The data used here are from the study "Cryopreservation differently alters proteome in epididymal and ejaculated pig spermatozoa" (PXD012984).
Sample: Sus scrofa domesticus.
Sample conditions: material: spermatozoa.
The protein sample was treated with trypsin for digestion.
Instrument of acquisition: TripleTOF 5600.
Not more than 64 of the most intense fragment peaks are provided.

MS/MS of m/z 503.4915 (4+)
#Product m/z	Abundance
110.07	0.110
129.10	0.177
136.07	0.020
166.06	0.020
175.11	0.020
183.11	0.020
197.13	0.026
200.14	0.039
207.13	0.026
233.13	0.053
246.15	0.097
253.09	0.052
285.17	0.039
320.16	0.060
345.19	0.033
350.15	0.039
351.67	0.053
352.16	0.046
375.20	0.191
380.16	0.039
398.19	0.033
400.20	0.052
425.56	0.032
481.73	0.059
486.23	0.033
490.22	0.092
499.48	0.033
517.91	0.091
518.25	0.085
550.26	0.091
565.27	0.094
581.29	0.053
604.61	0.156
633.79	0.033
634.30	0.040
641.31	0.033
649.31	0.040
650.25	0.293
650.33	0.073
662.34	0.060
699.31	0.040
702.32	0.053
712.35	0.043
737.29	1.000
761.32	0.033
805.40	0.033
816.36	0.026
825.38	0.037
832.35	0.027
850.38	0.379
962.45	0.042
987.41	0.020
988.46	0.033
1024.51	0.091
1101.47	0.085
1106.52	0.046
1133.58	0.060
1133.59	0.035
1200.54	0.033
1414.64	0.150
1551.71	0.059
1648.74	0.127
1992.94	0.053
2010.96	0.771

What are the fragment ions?
737.29 [y6], 850.38 [y7], 650.25 [y5], 375.20 [y3], 604.61 [y15^3], 1414.64 [y12], 1648.74 [y14], 110.07 [imm H], 246.15 [y2], 490.22 [y4], 517.91 [y13^3], 550.26 [y14^3], 1024.51 [b9], 1101.47 [y9], 1551.71 [y13], 581.29 [b10^2], 253.09 [internal HD], 352.16 [internal HDV], 712.35 [b6], 699.31 [y12-NH3^2], 200.14 [b2], 350.15 [internal PHD], 345.19 [b3-H2O], 641.31 [y11-H2O^2], 1200.54 [y10], 425.56 [b11^3], 832.35 [y7-H2O], 816.36 [y14-NH3^2], 183.11 [b2-NH3]

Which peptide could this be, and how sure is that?
AKYPHDVVNHLSC[Carbamidomethyl]DEAR
Certainty: 99%
Also possible: nothing close

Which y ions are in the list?
y2, y3, y4, y5, y6, y7, y9, y10, y12, y13, y14 and y15.

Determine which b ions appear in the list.
b2, b6, b9, b10 and b11.